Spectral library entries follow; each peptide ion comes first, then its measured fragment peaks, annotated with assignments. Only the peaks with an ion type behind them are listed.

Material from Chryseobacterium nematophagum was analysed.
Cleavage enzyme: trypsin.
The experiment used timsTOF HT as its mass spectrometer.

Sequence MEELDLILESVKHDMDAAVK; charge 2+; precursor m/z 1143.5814
388.2537	208	y4
618.2444	369	b5
634.3293	184	y6
731.3246	358	b6
749.3593	213	y7
844.4114	250	b7
886.4034	228	y8
957.4969	89	b8
1014.4937	98	y9
1134.5731	246	precursor-H2O 2+
1254.6205	77	b11-H2O
1442.7510	172	y13
1668.9027	232	y15
1897.0125	167	y17
2040.9617	438	b18
2140.0337	999	b19
Conf.: 0.99